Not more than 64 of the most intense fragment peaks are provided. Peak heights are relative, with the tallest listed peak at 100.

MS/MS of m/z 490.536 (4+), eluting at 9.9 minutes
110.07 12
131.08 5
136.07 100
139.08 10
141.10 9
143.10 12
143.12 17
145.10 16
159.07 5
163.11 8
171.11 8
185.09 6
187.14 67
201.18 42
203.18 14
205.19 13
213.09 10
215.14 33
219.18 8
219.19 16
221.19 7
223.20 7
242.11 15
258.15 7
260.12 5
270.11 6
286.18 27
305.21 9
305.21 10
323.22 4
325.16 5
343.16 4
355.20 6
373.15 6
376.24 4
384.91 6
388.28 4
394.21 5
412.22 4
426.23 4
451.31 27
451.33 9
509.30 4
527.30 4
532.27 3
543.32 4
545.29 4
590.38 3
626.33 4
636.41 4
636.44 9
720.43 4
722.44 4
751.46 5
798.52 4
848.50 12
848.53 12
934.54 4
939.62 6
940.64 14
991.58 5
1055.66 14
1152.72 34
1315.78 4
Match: TLAVSATYPDGK(itraq8)K(itraq8)
Chance of being right: 99%
Modifications: an iTRAQ 8-plex tag on K12 and an iTRAQ 8-plex tag on K13; Elemental formula: C74[13C]14H147N21[15N]2O26; Calculated mass: 1958.1298 Da; Intensity explained: 56%; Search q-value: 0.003; From protein: Lectin (Ahy_B09g098987, A0A444XSL0); Location: 200-212; Organism: Arachis hypogaea; Order not shown by the fragments: T1-L2, V4-A6, G11-K12
Assignments: 451.31: y1; 940.64: y3; 1055.66: y4; 1152.72: y5; 384.91: y5+++; 1315.78: y6; 215.14: b2; 286.18: b3; 543.32: b6; 187.14: a2; 131.08: int SA-CO; 143.12: int AV-CO; 159.07: int SA; 171.11: int AV; 185.09: int PD-CO; 213.09: int PD; 242.11: int SAT-H2O; 258.15: int AVS; 260.12: int SAT; 270.11: int PDG; 136.07: imm Y; 305.21: whole tag

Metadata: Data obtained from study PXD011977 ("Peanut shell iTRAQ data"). The sample analysed here came from Arachis hypogaea. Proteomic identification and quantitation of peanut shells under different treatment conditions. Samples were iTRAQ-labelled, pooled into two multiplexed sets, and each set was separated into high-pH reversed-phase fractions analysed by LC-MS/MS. Sample details: run type: fraction series; material: shell; extract: high-pH reversed-phase peptide fraction; itraq channels: mixed treatment conditions. enzyme=trypsin. The data come from TripleTOF 5600.